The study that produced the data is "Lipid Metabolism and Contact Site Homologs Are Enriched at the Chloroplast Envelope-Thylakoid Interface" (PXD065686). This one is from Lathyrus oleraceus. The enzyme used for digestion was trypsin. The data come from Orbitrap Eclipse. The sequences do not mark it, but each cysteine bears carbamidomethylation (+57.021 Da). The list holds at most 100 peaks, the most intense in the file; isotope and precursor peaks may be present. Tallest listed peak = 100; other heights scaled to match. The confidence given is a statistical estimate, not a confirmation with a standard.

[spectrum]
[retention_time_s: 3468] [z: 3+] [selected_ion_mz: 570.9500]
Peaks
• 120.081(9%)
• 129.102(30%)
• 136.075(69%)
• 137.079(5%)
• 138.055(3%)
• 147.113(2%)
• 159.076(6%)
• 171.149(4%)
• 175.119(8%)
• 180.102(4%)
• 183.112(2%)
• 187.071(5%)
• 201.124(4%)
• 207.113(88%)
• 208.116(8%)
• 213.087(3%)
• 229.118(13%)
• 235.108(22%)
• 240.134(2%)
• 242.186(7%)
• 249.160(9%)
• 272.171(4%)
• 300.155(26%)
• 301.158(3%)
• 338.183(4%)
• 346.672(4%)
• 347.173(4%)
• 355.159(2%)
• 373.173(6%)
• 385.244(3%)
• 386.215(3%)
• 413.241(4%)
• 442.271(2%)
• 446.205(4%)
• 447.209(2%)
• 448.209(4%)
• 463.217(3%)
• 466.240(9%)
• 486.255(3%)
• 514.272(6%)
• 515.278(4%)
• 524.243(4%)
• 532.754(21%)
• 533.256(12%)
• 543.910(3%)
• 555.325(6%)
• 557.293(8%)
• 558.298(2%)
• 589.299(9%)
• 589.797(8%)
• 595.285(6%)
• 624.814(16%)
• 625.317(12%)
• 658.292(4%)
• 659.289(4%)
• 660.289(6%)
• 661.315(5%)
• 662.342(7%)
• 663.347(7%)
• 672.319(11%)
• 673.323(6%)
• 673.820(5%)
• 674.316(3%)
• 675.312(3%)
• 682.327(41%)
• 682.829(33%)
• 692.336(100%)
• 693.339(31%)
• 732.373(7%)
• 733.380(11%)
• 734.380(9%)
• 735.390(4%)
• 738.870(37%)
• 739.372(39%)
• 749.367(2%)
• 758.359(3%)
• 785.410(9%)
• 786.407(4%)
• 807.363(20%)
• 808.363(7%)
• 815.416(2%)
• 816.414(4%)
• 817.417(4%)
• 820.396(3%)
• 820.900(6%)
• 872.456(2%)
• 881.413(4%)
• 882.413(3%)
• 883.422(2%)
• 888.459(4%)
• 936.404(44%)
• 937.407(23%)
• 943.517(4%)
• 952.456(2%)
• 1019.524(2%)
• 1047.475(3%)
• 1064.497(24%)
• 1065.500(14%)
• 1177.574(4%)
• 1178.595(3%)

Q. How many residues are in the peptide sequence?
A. It has 14 residues.

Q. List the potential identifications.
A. AYIDALKEDPEQYR - confident

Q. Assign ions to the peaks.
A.
| m/z | ion |
|---|---|
| 136.075 | immonium Y |
| 137.079 | immonium Y M+1 |
| 159.076 | int. DA-CO |
| 175.119 | y1 |
| 187.071 | int. DA |
| 201.124 | int. ID-CO |
| 207.113 | a2 |
| 208.116 | a2 M+1 |
| 213.087 | int. DP |
| 229.118 | int. ID |
| 235.108 | b2 |
| 242.186 | int. LK |
| 300.155 | int. IDA |
| 301.158 | int. IDA M+1 |
| 338.183 | y2 |
| 346.672 | y5++ |
| 355.159 | int. PEQ |
| 373.173 | int. KED |
| 413.241 | int. IDAL |
| 463.217 | b4 |
| 466.240 | y3 |
| 486.255 | int. LKED |
| 524.243 | y8-NH3++ |
| 532.754 | y8++ |
| 533.256 | y8++ M+1 |
| 589.299 | y9++ |
| 589.797 | y9++ M+1 |
| 595.285 | y4 |
| 624.814 | y10++ |
| 625.317 | y10++ M+1 |
| 682.327 | y11++ |
| 682.829 | y11++ M+1 |
| 692.336 | y5 |
| 693.339 | y5 M+1 |
| 738.870 | y12++ |
| 739.372 | y12++ M+1 |
| 807.363 | y6 |
| 808.363 | y6 M+1 |
| 820.396 | y13++ |
| 820.900 | y13++ M+1 |
| 936.404 | y7 |
| 937.407 | y7 M+1 |
| 1047.475 | y8-NH3 |
| 1064.497 | y8 |
| 1065.500 | y8 M+1 |
| 1177.574 | y9 |